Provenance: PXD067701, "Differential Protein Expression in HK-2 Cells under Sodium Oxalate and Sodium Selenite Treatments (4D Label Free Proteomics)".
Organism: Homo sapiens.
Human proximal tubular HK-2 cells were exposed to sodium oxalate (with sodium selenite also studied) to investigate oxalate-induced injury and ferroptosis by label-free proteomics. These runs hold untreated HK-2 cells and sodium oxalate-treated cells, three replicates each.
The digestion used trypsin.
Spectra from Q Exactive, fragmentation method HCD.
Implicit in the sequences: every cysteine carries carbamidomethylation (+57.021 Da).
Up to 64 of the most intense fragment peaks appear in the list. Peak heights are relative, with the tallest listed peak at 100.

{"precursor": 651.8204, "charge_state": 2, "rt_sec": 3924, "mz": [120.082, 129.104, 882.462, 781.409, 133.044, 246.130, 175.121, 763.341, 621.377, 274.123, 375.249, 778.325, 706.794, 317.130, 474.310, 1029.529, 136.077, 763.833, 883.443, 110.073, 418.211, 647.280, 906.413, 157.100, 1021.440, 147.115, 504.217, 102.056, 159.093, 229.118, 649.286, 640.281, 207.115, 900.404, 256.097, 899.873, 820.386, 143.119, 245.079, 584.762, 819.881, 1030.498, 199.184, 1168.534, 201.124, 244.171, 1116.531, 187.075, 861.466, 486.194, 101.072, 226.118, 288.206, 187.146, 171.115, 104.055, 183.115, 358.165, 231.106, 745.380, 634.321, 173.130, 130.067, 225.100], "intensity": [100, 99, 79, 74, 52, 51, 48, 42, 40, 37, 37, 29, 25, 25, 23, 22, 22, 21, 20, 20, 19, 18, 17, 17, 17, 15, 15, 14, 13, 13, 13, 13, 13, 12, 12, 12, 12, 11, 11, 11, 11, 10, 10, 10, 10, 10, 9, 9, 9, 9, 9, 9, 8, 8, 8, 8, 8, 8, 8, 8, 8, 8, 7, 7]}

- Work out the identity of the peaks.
  175.12 y1
288.21 y2
474.31 y4
621.38 y5
781.41 y6
882.46 y7
1029.53 y8
187.08 b2
256.10 b3-H2O
504.22 b5-H2O
102.06 a1
120.08 immonium F
133.04 immonium C(cam)

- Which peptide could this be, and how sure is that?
  1) EGSFTCFVSIR: confident, 99%

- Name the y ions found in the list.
  y1, y2, y4, y5, y6, y7 and y8.

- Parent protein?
  CD276 antigen (CD276, Q5ZPR3), residues 117 to 127.

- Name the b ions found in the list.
  b2.

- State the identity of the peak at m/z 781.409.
  m/z 781.409 is y6: the last 6 residues (CFVSIR), charge 1+.